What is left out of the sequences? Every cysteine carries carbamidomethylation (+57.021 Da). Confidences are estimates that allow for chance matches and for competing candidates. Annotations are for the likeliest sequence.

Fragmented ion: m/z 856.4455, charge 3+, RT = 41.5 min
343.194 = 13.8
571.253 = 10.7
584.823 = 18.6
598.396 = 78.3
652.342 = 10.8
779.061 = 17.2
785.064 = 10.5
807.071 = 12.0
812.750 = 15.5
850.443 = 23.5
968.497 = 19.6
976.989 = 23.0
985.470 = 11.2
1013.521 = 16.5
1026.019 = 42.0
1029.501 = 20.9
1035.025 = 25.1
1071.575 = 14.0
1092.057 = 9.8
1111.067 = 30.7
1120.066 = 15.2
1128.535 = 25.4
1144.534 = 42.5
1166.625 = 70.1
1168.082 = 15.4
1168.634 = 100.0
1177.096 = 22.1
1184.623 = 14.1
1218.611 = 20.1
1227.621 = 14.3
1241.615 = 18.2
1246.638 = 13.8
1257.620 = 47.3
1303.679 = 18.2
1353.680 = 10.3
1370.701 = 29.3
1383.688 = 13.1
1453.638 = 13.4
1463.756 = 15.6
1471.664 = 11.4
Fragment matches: 598.396 [y6], 1071.575 [y11], 1184.623 [y12], 1035.025 [y19++], 1120.066 [y21++], 1177.096 [y22++], 785.064 [y22+++], 1227.621 [y23++], 1246.638 [b11], 1383.688 [b12], 985.470 [b18++], 1166.625 [y12-H2O], 1303.679 [y13-H2O], 652.342 [y13-H2O++], 968.497 [y18-H2O++], 1026.019 [y19-H2O++], 1111.067 [y21-H2O++], 1168.082 [y22-H2O++], 1218.611 [y23-H2O++], 850.443 [precursor-H2O+++]
Best hit: ITNGLDFEDKLHP[Oxidation]GGPFDPLGLAK [20%]; else ITNGLDFEDKLH[Oxidation]PGGPFDPLGLAK [15%]; else something else [65%]
Observed mass: 2566.315 Da

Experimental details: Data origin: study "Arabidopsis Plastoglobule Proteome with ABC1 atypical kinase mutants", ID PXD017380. Species sampled: Arabidopsis thaliana. The peptides come from proteins digested with trypsin. Spectra were acquired on Q Exactive.